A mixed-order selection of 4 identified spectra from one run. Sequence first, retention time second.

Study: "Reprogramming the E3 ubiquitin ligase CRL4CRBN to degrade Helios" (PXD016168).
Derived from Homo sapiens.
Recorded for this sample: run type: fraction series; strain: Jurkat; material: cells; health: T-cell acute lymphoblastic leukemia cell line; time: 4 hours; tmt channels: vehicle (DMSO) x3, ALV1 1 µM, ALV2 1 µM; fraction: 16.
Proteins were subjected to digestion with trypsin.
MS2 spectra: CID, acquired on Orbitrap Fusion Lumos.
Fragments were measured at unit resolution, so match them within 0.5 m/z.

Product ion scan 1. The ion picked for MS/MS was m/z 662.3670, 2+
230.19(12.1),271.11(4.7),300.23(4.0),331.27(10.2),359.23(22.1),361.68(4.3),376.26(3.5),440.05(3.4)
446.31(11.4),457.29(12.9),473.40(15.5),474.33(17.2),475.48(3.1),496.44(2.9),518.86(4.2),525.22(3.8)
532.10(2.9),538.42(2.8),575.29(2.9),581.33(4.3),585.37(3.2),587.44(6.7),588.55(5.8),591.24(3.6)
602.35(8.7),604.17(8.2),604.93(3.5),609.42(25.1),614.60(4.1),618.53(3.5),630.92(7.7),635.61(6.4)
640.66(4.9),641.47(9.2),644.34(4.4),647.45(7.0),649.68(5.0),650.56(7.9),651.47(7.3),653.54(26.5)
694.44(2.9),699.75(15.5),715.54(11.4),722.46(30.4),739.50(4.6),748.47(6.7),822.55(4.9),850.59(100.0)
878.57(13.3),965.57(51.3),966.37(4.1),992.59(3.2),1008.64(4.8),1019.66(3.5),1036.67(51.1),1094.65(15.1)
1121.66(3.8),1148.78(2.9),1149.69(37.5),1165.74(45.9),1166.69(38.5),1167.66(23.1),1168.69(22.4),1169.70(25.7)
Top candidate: [TMT6plex]-ESYLQWLR (confidence 0.99)
Assignments:
- 331.27: a1
- 359.23: b1
- 446.31: b2
- 457.29: y3-NH3
- 474.33: y3
- 475.48: y3 13C
- 581.33: a3
- 585.37: y4-NH3
- 602.35: y4
- 609.42: b3
- 653.54: p-H2O(2+)
- 694.44: a4
- 715.54: y5
- 722.46: b4
- 822.55: a5
- 850.59: b5
- 878.57: y6
- 965.57: y7
- 966.37: y7 13C
- 1008.64: a6
- 1019.66: b6-NH3
- 1036.67: b6
- 1121.66: a7
- 1149.69: b7
RT: 142.6 min

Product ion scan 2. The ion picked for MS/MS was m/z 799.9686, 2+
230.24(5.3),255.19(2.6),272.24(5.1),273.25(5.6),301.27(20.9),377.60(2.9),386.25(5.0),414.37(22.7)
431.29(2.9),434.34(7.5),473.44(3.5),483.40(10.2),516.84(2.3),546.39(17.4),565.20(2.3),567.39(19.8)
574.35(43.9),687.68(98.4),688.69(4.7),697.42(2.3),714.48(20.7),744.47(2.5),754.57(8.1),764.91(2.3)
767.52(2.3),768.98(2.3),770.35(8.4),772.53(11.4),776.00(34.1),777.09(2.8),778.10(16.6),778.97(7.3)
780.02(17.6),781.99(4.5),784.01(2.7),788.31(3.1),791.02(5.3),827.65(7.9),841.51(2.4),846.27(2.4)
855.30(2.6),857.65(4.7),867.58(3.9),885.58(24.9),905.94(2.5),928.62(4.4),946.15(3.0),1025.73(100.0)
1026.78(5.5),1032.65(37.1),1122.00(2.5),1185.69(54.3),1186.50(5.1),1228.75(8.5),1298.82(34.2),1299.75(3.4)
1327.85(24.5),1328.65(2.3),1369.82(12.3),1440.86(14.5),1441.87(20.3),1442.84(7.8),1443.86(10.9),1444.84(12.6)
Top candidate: [TMT6plex]-ALC[Carbamidomethyl]PTIFPVVPR (confidence 0.99)
Assignments:
- 255.19: y2-NH3
- 272.24: y2
- 273.25: a1
- 301.27: b1
- 414.37: b2
- 546.39: a3
- 567.39: y5
- 574.35: b3
- 697.42: y6-NH3
- 714.48: y6
- 744.47: a5
- 754.57: b5-H2O
- 772.53: b5
- 791.02: p-H2O(2+)
- 827.65: y7
- 857.65: a6
- 867.58: b6-H2O
- 885.58: b6
- 928.62: y8
- 1025.73: y9
- 1026.78: y9 13C
- 1032.65: b7
- 1185.69: y10
- 1186.50: y10 13C
- 1228.75: b9
- 1298.82: y11
- 1299.75: y11 13C
- 1327.85: b10
RT: 174.8 min

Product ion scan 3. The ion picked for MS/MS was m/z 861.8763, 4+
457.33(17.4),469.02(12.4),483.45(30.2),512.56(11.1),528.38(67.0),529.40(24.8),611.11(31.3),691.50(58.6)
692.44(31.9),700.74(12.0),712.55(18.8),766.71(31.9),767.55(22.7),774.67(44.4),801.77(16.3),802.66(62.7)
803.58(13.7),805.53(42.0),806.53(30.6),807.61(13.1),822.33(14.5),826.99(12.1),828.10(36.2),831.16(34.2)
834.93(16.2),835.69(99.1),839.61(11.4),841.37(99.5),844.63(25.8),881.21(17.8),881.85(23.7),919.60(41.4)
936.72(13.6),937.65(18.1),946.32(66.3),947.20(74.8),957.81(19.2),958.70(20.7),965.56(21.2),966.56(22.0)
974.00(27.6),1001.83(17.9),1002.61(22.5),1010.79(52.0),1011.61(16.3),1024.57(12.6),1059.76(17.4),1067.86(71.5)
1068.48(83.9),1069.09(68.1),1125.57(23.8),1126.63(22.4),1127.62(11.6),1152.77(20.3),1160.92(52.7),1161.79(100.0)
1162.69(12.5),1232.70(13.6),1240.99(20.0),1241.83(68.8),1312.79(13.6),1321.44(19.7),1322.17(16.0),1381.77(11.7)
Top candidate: [TMT6plex]-NIAYNC[Carbamidomethyl]C[Carbamidomethyl]WDQC[Carbamidomethyl]QAC[Carbamidomethyl]FNSSPDLADHIR (confidence 0.99)
Assignments:
- 457.33: b2
- 469.02: y8(2+)
- 512.56: y9(2+)
- 528.38: b3
- 529.40: b3 13C
- 611.11: y5
- 691.50: b4
- 692.44: b4 13C
- 766.71: y13(2+)
- 805.53: b5
- 839.61: y7
- 936.72: y8
- 946.32: y16(2+)
- 957.81: b13(2+)
- 965.56: b6
- 1067.86: y18(2+)
- 1125.57: b7
- 1160.92: y19(2+)
- 1240.99: y20(2+)
RT: 124.1 min

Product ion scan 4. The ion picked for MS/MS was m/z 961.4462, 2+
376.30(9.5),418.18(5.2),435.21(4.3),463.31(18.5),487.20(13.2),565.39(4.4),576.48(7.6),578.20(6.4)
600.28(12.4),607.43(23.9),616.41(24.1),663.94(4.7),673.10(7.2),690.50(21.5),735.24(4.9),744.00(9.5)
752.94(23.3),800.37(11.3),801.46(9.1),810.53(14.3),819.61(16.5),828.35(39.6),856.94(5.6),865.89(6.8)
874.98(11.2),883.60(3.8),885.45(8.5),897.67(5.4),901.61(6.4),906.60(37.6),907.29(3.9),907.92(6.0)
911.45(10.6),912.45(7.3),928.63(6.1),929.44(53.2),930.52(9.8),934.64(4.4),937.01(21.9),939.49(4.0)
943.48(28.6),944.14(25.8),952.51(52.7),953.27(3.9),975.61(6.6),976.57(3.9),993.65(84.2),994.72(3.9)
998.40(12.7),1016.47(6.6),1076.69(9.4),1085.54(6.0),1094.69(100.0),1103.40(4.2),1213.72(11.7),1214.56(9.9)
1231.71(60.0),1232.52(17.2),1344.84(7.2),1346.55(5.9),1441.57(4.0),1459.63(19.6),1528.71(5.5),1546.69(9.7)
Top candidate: [Acetyl]-MEDC[Carbamidomethyl]LHTSSENLSK[TMT6plex] (confidence 0.99)
Assignments:
- 376.30: y1
- 418.18: b3
- 463.31: y2
- 576.48: y3
- 578.20: b4
- 607.43: y9-H2O(2+)
- 616.41: y9(2+)
- 663.94: y10-H2O(2+)
- 690.50: y4
- 744.00: y11-H2O(2+)
- 752.94: y11(2+)
- 800.37: a6
- 810.53: y12(2+)
- 819.61: y5
- 828.35: b6
- 874.98: y13(2+)
- 906.60: y6
- 911.45: b7-H2O
- 912.45: b7-H2O 13C
- 929.44: b7
- 930.52: b7 13C
- 952.51: p-H2O(2+)
- 975.61: y7-H2O
- 993.65: y7
- 994.72: y7 13C
- 998.40: b8-H2O
- 1016.47: b8
- 1076.69: y8-H2O
- 1085.54: b9-H2O
- 1094.69: y8
- 1103.40: b9
- 1213.72: y9-H2O
- 1214.56: y9-H2O 13C
- 1231.71: y9
- 1232.52: b10
- 1344.84: y10
- 1346.55: b11
- 1441.57: b12-H2O
- 1459.63: b12
- 1528.71: b13-H2O
- 1546.69: b13
RT: 60.8 min